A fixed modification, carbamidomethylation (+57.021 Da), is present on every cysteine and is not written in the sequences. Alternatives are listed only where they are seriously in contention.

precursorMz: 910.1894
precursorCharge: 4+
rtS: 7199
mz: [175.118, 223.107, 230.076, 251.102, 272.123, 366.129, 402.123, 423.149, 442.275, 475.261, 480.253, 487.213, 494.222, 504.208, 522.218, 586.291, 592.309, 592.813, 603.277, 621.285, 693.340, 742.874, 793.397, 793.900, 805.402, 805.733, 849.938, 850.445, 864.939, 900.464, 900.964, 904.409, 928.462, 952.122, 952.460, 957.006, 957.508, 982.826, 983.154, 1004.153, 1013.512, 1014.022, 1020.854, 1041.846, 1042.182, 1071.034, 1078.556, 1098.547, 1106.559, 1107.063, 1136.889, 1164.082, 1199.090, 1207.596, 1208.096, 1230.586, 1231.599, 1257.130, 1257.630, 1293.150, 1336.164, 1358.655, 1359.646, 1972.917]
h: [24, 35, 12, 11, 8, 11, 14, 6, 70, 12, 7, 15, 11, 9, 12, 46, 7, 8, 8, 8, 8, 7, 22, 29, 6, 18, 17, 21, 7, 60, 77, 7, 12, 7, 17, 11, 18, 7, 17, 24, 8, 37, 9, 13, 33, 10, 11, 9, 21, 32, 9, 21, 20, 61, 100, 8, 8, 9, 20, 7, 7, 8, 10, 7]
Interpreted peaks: y1 +R = 175.118, y4 +PAV = 442.275, y10²⁺ = 592.309, y12²⁺ +SD = 693.340, y13²⁺ +V = 742.874, y14²⁺ +T = 793.397, y15²⁺ +I = 849.938, y16²⁺ +T = 900.464, y17²⁺ +I = 957.006, y18²⁺ +N = 1014.022, y20²⁺ +GQ = 1106.559, y21²⁺ +N(deam) = 1164.082, y22²⁺ +S = 1207.596, y22³⁺ = 805.402, y23²⁺ +V = 1257.130, y25²⁺ +SA = 1336.164, b2 +SY = 251.102, b3 +D = 366.129, b4 +G = 423.149, b5 +V = 522.218, b6 +V = 621.285, y22-NH3²⁺ = 1199.090, b5-H2O = 504.208, b6-H2O = 603.277, a2 = 223.107, a5 = 494.222, internal DGV = 272.123, y10²⁺ M+1 = 592.813, y14²⁺ M+1 = 793.900, y22³⁺ M+1 = 805.733, y15²⁺ M+1 = 850.445, y16²⁺ M+1 = 900.964, y17²⁺ M+1 = 957.508, y20²⁺ M+1 = 1107.063, y22²⁺ M+1 = 1208.096, y23²⁺ M+1 = 1257.630
Leading candidate: SYDGVVTSSASAVSN(deam)GQNITITVSDQDLNRDPAVR
Est. probability: 80%
Runners-up: SYDGVVTSSASAVSNGQ(deam)NITITVSDQDLNRDPAVR 15%
The fragments leave the site open.
From protein: Uncharacterized protein (NVIE_016740, A0A060HS03)
Organism: Nitrososphaera viennensis
Measured neutral mass: 3636.728 Da

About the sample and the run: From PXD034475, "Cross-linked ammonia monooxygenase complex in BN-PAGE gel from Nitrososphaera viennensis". The material is from Nitrososphaera viennensis EN76. Sample details: strain: EN76; material: membrane protein complex (ammonia monooxygenase band); treatment: DSSO cross-linking; medium: freshwater medium with ammonium chloride and pyruvate, continuous culture; extract: DDM membrane extract, BN-PAGE band 7. Protein cleavage by trypsin. Fragmentation: HCD; instrument: Q Exactive HF.